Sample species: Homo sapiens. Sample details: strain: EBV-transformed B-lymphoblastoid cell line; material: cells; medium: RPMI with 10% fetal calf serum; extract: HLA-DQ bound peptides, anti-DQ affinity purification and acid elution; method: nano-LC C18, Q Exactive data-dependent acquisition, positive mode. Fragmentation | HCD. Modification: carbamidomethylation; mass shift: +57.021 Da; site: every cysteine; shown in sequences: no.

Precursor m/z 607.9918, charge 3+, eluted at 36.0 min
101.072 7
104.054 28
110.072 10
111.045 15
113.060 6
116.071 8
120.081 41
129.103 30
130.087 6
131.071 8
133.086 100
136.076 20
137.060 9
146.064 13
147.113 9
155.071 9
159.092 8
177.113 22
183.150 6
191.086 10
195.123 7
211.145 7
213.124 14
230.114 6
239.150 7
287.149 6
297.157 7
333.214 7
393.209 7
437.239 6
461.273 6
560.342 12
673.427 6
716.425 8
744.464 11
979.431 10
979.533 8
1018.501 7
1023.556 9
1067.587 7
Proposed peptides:
1. MSGDVRDAFVAIVQSVK (0.99)
Elemental formula: C79H132N22O25S | Calculated monoisotopic mass: 1820.9455 Da | Share of listed intensity explained: 36% | Protein match: Annexin A6 (ANXA6, P08133) | Position in protein: 582-598 | Order not shown by the fragments: M1-D4, V5-F9, S15-V16
Marked peaks:
- immonium Q, 101.072
- immonium M, 104.054
- immonium F, 120.081
- y1-H2O, 129.103
- y1-NH3, 130.087
- y1, 147.113
- a2, 191.086
- y3, 333.214
- y4, 461.273
- y5, 560.342
- y6, 673.427
- y13 2+, 716.425
- y7, 744.464
- b9, 979.431